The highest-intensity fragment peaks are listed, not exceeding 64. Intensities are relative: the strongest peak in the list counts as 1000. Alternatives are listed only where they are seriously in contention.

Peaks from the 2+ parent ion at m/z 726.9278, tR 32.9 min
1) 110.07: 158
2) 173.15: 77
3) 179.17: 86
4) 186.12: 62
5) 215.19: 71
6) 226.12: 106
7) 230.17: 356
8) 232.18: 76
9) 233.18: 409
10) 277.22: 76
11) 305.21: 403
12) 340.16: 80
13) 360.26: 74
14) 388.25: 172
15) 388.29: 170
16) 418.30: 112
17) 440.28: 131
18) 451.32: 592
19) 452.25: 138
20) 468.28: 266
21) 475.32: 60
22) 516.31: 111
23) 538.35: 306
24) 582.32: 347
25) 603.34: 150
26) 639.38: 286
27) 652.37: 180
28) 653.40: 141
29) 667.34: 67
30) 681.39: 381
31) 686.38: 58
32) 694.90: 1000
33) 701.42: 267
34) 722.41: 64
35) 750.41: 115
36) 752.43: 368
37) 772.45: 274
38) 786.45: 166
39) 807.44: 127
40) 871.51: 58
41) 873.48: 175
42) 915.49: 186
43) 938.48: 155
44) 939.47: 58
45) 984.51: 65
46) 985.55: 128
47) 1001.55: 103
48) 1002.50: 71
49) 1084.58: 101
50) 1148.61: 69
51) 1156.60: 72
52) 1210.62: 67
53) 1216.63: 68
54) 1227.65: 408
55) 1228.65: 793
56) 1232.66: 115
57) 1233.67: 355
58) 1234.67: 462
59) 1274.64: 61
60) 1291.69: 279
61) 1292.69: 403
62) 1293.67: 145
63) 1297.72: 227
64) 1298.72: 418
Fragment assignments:
451.32: y1 +K(tmtpro)
538.35: y2 +S
701.42: y3 +Y
772.45: y4 +A
468.28: b1 +(tmtpro)-Y
582.32: b2 +N
681.39: b3 +V
752.43: b4 +A
915.49: b5 +Y
984.51: b6-H2O
440.28: a1
653.40: a3
305.21: whole tag
Proposed peptide: (tmtpro)-YNVAYSK(tmtpro) (0.90)
Elemental formula: C55[13C]14H107N11[15N]4O18
Monoisotopic mass: 1451.8270 Da
Precursor mass error: +9.7 ppm
Protein: Poly(ADP-ribose) glycohydrolase (PARG, Q86W56)
Taxon: Homo sapiens
Measured neutral mass: 1451.841 Da
Likely also present: (tmtpro)-M(ox)QSFGMK(tmtpro)/2 at m/z 726.89, with y3 639.38, y4 786.45, y5 873.48, y6 1001.55

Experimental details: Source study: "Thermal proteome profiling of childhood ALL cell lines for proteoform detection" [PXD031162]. Sample origin: Homo sapiens. Recorded for this sample: material: cells; health: childhood B cell precursor acute lymphoblastic leukemia; extract: soluble protein after heat treatment; fraction: 56. The proteins underwent trypsin digestion. Data were collected with HCD fragmentation on Q Exactive HF.